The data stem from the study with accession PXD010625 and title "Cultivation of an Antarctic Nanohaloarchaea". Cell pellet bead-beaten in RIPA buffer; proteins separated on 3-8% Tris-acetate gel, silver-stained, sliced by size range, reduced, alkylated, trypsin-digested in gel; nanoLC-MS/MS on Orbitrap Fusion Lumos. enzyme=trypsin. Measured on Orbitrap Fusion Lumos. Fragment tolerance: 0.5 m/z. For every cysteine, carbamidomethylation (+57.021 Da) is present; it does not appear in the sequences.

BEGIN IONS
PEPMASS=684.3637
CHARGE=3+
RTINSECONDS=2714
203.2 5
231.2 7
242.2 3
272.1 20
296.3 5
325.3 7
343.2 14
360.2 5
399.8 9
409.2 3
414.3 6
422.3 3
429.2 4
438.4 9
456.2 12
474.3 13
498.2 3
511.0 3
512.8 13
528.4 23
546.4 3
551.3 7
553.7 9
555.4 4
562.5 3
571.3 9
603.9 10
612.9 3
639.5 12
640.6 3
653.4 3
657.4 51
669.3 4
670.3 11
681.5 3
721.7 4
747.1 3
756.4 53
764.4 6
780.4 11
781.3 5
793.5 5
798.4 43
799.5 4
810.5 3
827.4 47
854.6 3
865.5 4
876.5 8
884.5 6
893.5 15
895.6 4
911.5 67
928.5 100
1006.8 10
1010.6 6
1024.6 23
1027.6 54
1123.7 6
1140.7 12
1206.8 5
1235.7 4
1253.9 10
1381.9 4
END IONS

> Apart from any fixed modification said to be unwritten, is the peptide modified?
No, none.

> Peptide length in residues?
A total of 19 residues.

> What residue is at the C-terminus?
R = arginine.

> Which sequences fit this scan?
TEENPVQILVTAVENAAPR (near certain, 99%)

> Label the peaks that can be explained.
203.2 [a2]; 231.2 [b2]; 272.1 [y2]; 325.3 [y3-H2O]; 343.2 [y3]; 360.2 [b3]; 399.8 [b7^2]; 414.3 [y4]; 474.3 [b4]; 512.8 [b9^2]; 528.4 [y5]; 603.9 [b11-H2O^2]; 612.9 [b11^2]; 639.5 [b12-H2O^2]; 653.4 [b6-NH3]; 657.4 [y6]; 670.3 [b6]; 756.4 [y7]; 780.4 [b7-H2O or y15-H2O^2]; 798.4 [b7]; 799.5 [b7 iso1]; 827.4 [y8]; 893.5 [b8-H2O]; 911.5 [b8]; 928.5 [y9]; 1010.6 [y10-NH3]; 1024.6 [b9]; 1027.6 [y10]; 1123.7 [b10]; 1140.7 [y11]; 1235.7 [y12-H2O]; 1253.9 [y12]; 1381.9 [y13]

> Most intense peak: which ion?
m/z 928.5 is assigned as y9, that is, the last 9 residues (TAVENAAPR), charge 1+.

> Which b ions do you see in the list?
b2, b3, b4, b6, b7, b8, b9, b10 and b11.

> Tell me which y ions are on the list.
y2, y3, y4, y5, y6, y7, y8, y9, y10, y11, y12 and y13.

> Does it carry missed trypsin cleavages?
Zero missed sites.